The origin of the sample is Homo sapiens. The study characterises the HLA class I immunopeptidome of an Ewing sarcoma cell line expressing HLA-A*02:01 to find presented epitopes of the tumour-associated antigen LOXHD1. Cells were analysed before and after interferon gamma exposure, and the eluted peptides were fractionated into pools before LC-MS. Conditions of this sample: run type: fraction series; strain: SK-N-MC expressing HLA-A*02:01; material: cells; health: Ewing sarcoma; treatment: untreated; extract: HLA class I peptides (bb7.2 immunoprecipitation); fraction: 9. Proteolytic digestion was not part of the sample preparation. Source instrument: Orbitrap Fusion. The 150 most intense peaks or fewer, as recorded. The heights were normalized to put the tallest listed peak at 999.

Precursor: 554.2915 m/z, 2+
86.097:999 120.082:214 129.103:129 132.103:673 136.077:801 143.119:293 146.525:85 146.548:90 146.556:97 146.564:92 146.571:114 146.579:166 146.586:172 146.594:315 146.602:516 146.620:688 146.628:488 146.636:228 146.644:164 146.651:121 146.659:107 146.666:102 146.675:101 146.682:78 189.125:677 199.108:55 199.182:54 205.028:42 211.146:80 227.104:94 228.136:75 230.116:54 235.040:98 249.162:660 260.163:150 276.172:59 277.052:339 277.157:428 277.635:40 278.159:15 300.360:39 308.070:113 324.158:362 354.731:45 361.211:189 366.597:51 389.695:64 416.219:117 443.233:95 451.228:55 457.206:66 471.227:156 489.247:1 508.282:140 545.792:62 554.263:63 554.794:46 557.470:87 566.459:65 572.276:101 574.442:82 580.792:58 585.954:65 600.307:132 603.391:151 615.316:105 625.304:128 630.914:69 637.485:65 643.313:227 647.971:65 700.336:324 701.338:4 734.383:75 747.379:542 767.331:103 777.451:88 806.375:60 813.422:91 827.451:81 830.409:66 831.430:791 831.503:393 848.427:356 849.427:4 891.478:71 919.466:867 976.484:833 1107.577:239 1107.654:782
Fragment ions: Imm-L/I 86.10, Imm-F 120.08, y1 132.10, Imm-Y 136.08, y2 189.13, internal PE-28 199.11, internal LP 211.15, internal PE 227.10, internal TAG 230.12, a2 249.16, y3 260.16, b2 277.16, b2 13C 278.16, internal PPE 324.16, y4 361.21, internal PPEF 471.23, y5 508.28, internal PPEFT 572.28, b5 600.31, internal PPEFTA 643.31, y7 734.38, b6 747.38, y8-18 813.42, b7-18 830.41, y8 831.43, b7 848.43, b7 13C 849.43, b8 919.47, b9 976.48, p 1107.58
Top hit: YLPPEFTAGL
Probability correct: 0.99
Alternatives: none found
PTMs: none
Monoisotopic mass: 1106.5648 Da
Precursor mass error: +3.3 ppm
Explained intensity: 54%
Backbone bonds with an ion: 7 of 9
Taxon: Homo sapiens
Observed mass: 1106.568 Da